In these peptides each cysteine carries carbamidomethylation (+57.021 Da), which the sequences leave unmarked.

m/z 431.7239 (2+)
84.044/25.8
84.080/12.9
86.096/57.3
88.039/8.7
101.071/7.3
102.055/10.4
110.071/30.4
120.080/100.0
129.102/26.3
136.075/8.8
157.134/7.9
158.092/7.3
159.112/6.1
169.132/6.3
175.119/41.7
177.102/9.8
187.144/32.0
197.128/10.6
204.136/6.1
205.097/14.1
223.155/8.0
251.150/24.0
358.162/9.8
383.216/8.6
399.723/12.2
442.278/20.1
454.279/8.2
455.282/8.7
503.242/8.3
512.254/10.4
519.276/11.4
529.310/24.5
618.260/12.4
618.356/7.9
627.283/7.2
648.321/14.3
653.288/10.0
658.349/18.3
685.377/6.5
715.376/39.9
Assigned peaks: Imm-E-H2O = 84.044; Imm-E = 102.055; Imm-F = 120.080; y1-NH3 = 158.092; y1 = 175.119; a2 = 177.102; b2 = 205.097; y4 = 442.278; y5 = 529.310; y6 = 658.349; y7 = 715.376
Candidate peptides:
* FGESPVAR [99%]
PTMs: none | Chemical formula: C38H59N11O12 | Monoisotopic mass: 861.4345 Da | Precursor error: -1.4 ppm | Explained intensity: 45% | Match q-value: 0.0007 | Species: Toxoplasma gondii

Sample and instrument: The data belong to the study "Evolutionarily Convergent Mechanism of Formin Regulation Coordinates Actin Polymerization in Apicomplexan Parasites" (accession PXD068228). The sample comes from Toxoplasma gondii ME49. Conditions of this sample: strain: ME49; extract: in-gel tryptic digest. Protein cleavage by trypsin. Data were collected on Orbitrap Eclipse.